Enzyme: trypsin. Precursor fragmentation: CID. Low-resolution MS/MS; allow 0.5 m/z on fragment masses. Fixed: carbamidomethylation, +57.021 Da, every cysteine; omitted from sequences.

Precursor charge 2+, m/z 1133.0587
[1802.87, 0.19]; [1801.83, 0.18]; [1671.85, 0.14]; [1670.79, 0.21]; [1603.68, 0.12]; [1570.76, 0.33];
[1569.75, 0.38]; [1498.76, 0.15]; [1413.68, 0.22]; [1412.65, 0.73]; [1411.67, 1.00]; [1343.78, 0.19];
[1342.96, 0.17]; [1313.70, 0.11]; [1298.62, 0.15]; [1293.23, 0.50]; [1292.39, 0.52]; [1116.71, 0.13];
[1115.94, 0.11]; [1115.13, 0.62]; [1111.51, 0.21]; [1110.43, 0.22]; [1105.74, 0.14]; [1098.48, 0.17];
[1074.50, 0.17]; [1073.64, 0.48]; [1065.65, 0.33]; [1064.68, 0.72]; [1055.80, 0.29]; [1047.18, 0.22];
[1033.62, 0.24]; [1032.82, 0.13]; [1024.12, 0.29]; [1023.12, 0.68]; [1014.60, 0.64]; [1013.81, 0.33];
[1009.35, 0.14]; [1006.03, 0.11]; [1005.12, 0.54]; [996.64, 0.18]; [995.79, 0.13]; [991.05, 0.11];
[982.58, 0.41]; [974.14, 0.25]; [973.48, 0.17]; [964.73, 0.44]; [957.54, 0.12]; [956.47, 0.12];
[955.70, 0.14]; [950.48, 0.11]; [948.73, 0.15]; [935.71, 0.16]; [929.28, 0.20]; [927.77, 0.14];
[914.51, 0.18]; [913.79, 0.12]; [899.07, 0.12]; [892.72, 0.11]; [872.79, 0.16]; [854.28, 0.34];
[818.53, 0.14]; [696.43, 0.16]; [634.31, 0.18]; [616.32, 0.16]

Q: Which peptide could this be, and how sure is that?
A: LSTPTYGDLNHLVSATMSGVTT, very high, 98%

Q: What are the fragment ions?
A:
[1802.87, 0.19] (b17 13C); [1801.83, 0.18] (b17); [1671.85, 0.14] (b16 13C); [1670.79, 0.21] (b16); [1603.68, 0.12] (unknown); [1570.76, 0.33] (b15 13C);
[1569.75, 0.38] (b15); [1498.76, 0.15] (b14); [1413.68, 0.22] (unknown); [1412.65, 0.73] (b13 13C); [1411.67, 1.00] (b13); [1343.78, 0.19] (unknown);
[1342.96, 0.17] (unknown); [1313.70, 0.11] (unknown); [1298.62, 0.15] (unknown); [1293.23, 0.50] (unknown); [1292.39, 0.52] (unknown); [1116.71, 0.13] (unknown);
[1115.94, 0.11] (unknown); [1115.13, 0.62] (unknown); [1111.51, 0.21] (unknown); [1110.43, 0.22] (unknown); [1105.74, 0.14] (unknown); [1098.48, 0.17] (unknown);
[1074.50, 0.17] (unknown); [1073.64, 0.48] (b21^2+); [1065.65, 0.33] (unknown); [1064.68, 0.72] (unknown); [1055.80, 0.29] (unknown); [1047.18, 0.22] (unknown);
[1033.62, 0.24] (unknown); [1032.82, 0.13] (unknown); [1024.12, 0.29] (unknown); [1023.12, 0.68] (b20^2+); [1014.60, 0.64] (unknown); [1013.81, 0.33] (unknown);
[1009.35, 0.14] (unknown); [1006.03, 0.11] (unknown); [1005.12, 0.54] (unknown); [996.64, 0.18] (unknown); [995.79, 0.13] (unknown); [991.05, 0.11] (unknown);
[982.58, 0.41] (y19^2+); [974.14, 0.25] (unknown); [973.48, 0.17] (b19^2+ or y19-18^2+); [964.73, 0.44] (unknown); [957.54, 0.12] (unknown); [956.47, 0.12] (unknown);
[955.70, 0.14] (unknown); [950.48, 0.11] (unknown); [948.73, 0.15] (unknown); [935.71, 0.16] (unknown); [929.28, 0.20] (unknown); [927.77, 0.14] (unknown);
[914.51, 0.18] (unknown); [913.79, 0.12] (unknown); [899.07, 0.12] (unknown); [892.72, 0.11] (unknown); [872.79, 0.16] (unknown); [854.28, 0.34] (y9);
[818.53, 0.14] (unknown); [696.43, 0.16] (y7); [634.31, 0.18] (unknown); [616.32, 0.16] (unknown)

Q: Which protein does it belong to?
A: Tubulin beta chain (CGI_10010163, K1PN21), residues 217 to 238.